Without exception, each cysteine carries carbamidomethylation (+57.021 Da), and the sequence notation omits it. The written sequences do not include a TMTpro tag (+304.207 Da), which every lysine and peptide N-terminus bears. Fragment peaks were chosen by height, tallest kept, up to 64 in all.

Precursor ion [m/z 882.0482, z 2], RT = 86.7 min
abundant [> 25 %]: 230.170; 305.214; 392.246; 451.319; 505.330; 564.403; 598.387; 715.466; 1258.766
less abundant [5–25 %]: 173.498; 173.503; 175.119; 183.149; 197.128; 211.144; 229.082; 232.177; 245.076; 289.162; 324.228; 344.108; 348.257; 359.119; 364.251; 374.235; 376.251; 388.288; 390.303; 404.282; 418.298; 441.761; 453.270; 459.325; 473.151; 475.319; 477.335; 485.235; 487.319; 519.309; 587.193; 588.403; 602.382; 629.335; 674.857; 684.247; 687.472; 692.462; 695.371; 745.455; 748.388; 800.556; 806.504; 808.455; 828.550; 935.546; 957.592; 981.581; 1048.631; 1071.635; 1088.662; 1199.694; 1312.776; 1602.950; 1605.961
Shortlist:
1. SLPLLENQIK (confidence 99%)
Modifications: only the fixed ones | Theoretical neutral mass: 1762.0850 Da | Matched intensity: 62% | Bond coverage: 9 of 9 | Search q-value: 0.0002
Ion assignments:
183.149 internal LP-28
211.144 internal LP
305.214 whole tag
324.228 internal LPL
364.251 a1
392.246 b1
451.319 y1
453.270 internal PLLE
477.335 a2
485.235 internal LENQ
487.319 b2-18
505.330 b2
564.403 y2
602.382 b3
687.472 a4
692.462 y3
695.371 internal PLLENQ
715.466 b4
800.556 a5
806.504 y4
828.550 b5
935.546 y5
957.592 b6
1048.631 y6
1071.635 b7
1199.694 b8
1258.766 y8
1312.776 b9

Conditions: The origin of the sample is Rattus norvegicus. Conditions of this sample: material: whole brain. Proteolysis: trypsin. The peptide ions were fragmented by HCD; the mass spectrometer was Orbitrap Fusion.